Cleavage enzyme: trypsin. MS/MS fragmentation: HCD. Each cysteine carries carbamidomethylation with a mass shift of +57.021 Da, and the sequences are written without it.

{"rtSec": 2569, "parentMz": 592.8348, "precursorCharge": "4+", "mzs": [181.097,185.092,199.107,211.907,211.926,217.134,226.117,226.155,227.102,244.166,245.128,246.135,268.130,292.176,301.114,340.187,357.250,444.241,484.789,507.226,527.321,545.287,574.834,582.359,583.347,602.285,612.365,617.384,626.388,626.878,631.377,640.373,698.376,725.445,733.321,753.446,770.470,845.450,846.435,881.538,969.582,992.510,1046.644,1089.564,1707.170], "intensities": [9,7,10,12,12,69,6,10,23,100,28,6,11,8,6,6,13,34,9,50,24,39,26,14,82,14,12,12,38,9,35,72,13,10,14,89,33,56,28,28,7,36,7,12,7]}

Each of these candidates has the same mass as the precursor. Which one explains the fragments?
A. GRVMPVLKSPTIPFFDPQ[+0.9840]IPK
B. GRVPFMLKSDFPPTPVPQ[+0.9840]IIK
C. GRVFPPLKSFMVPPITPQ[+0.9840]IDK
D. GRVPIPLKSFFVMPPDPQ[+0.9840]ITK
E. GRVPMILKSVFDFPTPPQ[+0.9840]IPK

Option: A; peptide: GRVMPVLKSPTIPFFDPQ[+0.9840]IPK. b and y ions that find a matching peak: 14 for A, 0 for B, 0 for C, 0 for D and 4 for E.

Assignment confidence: very high, 99%
Fragment ions: 244.166 (y2 +PK) | 357.250 (y3 +I) | 583.347 (y5 +PQ[+0.9840]) | 292.176 (y5++) | 698.376 (y6 +D) | 845.450 (y7 +F) | 992.510 (y8 +F) | 1089.564 (y9 +P) | 545.287 (y9++) | 444.241 (b4) | 753.446 (b7 +PVL) | 881.538 (b8 +K) | 484.789 (b9++ +S) | 640.373 (b12++ +PTI) | 226.155 (y2-H2O) | 574.834 (b11-H2O++) | 631.377 (b12-H2O++) | 181.097 (internal-PT-H2O) | 185.092 (internal-SP) | 199.107 (internal-PT) | 217.134 (internal-PF-CO) | 227.102 (internal-PQ[+0.9840]) | 245.128 (internal-PF) | 340.187 (internal-PQ[+0.9840]I) | 507.226 (internal-PFFD) | 733.321 (internal-PFFDPQ[+0.9840])